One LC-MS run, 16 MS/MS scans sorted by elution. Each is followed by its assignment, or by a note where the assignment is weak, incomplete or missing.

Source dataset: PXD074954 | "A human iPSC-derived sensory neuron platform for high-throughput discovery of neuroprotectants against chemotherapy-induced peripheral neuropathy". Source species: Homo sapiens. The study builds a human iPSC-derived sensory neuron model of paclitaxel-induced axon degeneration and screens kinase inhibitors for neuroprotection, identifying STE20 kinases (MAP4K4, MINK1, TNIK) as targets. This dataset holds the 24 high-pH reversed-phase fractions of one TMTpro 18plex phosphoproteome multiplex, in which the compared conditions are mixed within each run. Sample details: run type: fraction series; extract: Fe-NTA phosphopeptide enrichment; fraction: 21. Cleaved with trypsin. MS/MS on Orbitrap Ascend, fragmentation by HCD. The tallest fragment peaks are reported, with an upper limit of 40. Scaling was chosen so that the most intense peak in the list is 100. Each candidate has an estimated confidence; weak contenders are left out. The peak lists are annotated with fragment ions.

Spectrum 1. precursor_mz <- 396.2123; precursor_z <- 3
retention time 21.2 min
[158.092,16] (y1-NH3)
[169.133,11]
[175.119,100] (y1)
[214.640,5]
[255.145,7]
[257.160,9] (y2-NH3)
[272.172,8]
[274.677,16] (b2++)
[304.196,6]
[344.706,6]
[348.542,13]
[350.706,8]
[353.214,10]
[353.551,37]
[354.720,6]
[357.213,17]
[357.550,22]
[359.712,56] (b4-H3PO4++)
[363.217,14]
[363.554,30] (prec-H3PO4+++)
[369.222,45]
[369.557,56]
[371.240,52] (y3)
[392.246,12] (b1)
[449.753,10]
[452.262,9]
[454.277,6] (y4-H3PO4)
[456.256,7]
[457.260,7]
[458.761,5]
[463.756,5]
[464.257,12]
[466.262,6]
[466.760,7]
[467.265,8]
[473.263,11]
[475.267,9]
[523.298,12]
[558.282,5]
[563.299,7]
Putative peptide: (+304.21)-SRST(+79.97)PVR
Match confidence: medium
Alternative assignments: (+304.21)-SRS(+79.97)TPVR (very low)

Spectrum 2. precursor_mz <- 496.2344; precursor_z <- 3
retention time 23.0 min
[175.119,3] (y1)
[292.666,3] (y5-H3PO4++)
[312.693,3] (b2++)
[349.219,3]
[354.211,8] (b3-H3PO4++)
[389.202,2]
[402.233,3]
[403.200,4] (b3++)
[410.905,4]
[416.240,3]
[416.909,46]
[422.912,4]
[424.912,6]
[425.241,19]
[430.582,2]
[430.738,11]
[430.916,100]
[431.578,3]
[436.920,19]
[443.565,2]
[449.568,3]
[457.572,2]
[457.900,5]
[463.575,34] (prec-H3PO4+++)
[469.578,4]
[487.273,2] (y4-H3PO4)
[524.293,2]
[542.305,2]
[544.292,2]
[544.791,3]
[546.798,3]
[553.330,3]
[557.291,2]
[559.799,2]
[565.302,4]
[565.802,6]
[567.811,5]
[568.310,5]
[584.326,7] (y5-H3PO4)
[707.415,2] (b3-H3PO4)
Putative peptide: (+304.21)-YRT(+79.97)PSRS(+79.97)R
Match confidence: low
Alternative assignments: (+304.21)-YRT(+79.97)PS(+79.97)RSR (low)

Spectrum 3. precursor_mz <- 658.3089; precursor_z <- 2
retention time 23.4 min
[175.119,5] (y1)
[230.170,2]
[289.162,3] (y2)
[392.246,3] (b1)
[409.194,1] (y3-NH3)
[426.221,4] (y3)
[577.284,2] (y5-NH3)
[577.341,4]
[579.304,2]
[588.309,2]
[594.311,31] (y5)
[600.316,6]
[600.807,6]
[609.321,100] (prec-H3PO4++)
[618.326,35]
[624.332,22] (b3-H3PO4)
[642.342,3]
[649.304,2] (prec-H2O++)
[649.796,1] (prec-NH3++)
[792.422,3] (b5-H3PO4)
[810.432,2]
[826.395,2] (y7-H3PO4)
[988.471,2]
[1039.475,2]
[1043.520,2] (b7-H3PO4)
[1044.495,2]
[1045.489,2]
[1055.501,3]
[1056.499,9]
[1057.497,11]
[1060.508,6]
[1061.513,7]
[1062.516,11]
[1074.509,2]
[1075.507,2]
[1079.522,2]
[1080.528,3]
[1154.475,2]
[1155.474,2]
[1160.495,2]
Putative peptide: (+304.21)-SYS(+79.97)PAHNR
Match confidence: high

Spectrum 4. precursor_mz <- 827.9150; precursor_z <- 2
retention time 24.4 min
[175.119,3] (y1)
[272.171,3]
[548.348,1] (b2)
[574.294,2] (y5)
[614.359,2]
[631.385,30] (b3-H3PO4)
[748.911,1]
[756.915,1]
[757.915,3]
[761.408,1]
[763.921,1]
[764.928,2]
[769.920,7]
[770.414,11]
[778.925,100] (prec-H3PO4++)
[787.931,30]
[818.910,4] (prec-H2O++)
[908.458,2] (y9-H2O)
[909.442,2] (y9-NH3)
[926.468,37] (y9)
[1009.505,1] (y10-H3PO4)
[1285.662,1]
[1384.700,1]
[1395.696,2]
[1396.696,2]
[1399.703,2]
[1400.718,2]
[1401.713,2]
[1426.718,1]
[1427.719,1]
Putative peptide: (+304.21)-SRT(+79.97)PPSAPSQSR
Match confidence: fairly high

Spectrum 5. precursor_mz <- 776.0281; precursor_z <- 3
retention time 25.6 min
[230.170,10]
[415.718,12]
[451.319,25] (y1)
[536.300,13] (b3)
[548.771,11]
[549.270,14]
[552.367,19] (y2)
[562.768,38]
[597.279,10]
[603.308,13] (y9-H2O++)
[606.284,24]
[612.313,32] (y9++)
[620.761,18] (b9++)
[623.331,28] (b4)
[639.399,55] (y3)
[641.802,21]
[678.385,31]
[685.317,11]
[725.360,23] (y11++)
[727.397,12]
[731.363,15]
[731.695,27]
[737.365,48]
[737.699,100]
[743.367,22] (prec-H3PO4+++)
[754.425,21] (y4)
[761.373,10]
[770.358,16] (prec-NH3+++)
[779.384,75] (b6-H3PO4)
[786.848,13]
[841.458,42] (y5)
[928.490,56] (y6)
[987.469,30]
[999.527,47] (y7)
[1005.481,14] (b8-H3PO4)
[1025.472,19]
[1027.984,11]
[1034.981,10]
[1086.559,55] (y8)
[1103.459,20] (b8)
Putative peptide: (+304.21)-GSSSSS(+79.97)PEHSASSDSTK(+304.21)
Match confidence: medium
Alternative assignments: (+304.21)-GSSSS(+79.97)SPEHSASSDSTK(+304.21) (very low)

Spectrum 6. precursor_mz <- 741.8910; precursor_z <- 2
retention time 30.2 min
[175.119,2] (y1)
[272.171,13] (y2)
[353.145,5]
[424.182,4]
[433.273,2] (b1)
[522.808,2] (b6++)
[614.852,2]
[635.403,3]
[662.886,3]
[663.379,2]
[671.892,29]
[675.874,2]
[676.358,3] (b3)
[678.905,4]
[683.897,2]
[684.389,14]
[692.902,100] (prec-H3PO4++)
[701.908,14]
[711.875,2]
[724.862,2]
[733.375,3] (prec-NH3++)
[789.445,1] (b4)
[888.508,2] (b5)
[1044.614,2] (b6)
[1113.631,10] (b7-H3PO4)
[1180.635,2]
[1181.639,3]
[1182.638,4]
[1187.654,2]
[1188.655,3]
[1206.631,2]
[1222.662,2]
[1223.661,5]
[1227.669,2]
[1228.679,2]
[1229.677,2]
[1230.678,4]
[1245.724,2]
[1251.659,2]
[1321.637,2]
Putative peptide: (+304.21)-QNEIVRS(+79.97)PR
Match confidence: high

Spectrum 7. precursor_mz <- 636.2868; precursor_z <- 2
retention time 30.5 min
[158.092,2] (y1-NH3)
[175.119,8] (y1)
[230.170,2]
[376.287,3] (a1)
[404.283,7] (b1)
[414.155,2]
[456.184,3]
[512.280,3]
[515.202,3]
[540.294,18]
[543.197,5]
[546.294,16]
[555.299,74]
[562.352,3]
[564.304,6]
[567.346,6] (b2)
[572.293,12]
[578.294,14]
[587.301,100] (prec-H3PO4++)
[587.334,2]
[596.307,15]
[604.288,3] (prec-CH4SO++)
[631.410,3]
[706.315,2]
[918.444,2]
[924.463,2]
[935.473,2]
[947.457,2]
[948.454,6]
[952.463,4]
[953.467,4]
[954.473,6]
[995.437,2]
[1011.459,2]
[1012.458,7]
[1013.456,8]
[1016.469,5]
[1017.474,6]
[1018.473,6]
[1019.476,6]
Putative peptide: (+304.21)-VYSS(+79.97)M(+15.99)ER
Match confidence: low
Alternative assignments: (+304.21)-VYS(+79.97)SM(+15.99)ER (low)

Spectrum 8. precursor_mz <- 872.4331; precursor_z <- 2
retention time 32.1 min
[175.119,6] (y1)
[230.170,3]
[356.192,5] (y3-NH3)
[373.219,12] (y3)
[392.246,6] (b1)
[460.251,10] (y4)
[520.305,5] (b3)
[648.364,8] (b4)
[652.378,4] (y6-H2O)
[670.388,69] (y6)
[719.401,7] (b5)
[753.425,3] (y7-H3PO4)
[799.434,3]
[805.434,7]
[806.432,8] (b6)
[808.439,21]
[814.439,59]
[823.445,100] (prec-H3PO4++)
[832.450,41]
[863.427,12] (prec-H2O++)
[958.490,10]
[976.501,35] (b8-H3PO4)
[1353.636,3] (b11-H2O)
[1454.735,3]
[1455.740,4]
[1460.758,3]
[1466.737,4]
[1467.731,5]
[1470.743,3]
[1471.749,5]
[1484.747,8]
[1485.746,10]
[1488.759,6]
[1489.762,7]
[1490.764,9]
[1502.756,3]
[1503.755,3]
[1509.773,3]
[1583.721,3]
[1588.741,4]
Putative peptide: (+304.21)-SGAQASST(+79.97)PLSPTR
Match confidence: fairly high
Alternative assignments: (+304.21)-SGAQASS(+79.97)TPLSPTR (very low)

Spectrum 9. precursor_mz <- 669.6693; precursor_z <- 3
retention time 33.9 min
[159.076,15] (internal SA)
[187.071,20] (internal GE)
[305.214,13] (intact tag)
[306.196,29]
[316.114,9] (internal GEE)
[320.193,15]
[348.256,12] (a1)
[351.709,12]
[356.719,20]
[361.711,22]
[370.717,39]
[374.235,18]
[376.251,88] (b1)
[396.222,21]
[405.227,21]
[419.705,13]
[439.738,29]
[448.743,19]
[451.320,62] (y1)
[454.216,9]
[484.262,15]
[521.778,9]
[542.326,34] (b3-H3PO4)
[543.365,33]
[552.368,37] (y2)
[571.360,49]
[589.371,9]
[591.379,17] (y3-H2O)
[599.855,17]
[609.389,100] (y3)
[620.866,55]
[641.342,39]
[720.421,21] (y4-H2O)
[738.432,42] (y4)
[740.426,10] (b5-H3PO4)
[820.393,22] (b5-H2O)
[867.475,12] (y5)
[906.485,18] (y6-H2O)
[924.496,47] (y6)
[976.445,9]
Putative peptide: (+304.21)-APS(+79.97)PTSSAGEEGTK(+304.21)
Match confidence: high

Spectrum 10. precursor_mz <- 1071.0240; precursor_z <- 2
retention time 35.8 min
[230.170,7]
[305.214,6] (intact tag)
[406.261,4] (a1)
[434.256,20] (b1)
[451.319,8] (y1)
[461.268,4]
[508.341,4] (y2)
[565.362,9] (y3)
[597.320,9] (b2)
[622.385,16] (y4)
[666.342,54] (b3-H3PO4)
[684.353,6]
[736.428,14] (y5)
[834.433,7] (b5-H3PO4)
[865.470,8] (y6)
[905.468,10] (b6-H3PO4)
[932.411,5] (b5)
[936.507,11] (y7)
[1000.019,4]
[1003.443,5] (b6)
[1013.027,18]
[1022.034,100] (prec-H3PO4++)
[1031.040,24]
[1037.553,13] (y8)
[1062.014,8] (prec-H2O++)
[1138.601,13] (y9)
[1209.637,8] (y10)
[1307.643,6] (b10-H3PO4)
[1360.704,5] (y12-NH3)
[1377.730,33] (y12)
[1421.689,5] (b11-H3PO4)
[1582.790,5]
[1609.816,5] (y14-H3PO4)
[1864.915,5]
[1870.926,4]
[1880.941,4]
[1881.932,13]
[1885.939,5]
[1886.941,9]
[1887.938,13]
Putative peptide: (+304.21)-EYS(+79.97)PAATTAENGGGK(+304.21)
Match confidence: high

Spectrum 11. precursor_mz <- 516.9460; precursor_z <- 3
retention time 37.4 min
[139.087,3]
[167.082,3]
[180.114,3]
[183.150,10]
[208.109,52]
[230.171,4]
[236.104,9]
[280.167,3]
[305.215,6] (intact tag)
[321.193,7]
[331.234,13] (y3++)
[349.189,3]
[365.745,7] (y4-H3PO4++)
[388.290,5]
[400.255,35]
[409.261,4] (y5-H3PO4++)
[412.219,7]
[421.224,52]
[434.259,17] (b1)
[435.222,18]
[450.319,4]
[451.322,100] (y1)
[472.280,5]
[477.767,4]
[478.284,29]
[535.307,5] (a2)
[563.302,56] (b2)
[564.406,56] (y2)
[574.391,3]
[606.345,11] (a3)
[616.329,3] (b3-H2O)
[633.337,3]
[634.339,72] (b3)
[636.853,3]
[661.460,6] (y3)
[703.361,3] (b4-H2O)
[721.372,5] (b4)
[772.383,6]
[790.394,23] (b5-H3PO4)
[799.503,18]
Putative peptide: (+304.21)-EEASS(+79.97)PLK(+304.21)
Match confidence: high

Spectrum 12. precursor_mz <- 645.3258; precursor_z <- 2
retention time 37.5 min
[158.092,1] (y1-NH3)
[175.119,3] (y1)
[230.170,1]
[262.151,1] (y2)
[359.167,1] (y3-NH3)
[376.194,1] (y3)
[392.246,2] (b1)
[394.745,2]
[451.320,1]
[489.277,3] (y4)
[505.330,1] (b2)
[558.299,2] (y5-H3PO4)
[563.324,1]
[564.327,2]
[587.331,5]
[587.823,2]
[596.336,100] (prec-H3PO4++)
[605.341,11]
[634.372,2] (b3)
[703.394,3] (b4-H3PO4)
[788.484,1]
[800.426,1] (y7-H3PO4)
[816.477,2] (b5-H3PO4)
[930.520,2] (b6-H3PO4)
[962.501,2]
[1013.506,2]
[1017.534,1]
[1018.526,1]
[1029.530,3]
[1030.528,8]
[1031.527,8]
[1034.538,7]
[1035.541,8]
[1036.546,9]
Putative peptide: (+304.21)-SLES(+79.97)INSR
Match confidence: high

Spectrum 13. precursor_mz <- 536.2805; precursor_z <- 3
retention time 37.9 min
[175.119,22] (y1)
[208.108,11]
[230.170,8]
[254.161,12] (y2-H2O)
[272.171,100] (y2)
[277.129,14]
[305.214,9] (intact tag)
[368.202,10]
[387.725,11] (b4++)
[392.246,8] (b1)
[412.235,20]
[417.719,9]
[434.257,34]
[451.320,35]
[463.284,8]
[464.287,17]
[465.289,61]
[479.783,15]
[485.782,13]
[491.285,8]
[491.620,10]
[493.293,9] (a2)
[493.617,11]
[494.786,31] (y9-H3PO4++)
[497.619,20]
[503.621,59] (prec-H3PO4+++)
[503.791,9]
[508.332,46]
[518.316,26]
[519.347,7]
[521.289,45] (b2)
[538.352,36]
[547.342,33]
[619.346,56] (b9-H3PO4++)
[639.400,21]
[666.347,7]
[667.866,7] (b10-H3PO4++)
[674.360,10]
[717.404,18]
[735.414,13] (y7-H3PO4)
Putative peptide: (+304.21)-SEPRPPISS(+79.97)PR
Match confidence: high

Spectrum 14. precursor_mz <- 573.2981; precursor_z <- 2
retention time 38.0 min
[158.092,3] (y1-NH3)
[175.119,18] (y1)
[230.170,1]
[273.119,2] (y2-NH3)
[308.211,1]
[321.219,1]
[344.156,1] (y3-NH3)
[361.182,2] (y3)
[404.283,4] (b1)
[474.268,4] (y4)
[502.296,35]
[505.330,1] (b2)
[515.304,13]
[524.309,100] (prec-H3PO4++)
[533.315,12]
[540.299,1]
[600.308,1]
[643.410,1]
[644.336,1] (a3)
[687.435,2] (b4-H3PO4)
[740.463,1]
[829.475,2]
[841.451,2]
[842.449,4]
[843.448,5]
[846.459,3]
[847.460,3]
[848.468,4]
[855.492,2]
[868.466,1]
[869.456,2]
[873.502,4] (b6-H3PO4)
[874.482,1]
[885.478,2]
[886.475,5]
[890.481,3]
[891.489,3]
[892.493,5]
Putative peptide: (+304.21)-VTS(+79.97)IADR
Match confidence: high

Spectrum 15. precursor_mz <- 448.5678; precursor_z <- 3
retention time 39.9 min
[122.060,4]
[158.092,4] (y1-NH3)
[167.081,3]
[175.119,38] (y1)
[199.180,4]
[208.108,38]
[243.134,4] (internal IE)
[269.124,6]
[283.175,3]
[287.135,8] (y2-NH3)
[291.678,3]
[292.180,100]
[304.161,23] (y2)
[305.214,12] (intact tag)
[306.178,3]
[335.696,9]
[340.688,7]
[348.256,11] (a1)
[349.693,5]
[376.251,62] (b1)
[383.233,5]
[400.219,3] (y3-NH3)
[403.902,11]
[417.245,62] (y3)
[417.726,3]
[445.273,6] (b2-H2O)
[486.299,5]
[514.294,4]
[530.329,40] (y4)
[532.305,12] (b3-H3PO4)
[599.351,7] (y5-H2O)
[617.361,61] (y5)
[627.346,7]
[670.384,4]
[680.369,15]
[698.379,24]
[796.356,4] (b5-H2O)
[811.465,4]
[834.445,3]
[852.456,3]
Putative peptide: (+304.21)-ASS(+79.97)PSLIER
Match confidence: low
Alternative assignments: (+304.21)-AS(+79.97)SPSLIER (low)

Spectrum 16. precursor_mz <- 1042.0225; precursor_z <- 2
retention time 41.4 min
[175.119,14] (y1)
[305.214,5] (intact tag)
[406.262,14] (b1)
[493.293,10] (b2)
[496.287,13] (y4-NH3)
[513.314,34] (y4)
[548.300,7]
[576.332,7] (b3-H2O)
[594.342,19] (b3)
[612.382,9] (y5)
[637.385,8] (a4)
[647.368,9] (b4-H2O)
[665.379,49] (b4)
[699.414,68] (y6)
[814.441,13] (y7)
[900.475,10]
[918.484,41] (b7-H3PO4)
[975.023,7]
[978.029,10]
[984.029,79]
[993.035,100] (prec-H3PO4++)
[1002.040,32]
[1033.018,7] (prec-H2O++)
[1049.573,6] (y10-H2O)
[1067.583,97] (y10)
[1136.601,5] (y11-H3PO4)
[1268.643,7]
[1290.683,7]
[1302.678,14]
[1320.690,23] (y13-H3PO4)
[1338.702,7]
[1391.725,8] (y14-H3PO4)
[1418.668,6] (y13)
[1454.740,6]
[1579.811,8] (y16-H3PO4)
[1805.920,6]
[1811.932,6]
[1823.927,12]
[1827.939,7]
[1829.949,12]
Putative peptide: (+304.21)-TSTAPSS(+79.97)PGVDSVPLQR
Match confidence: fairly high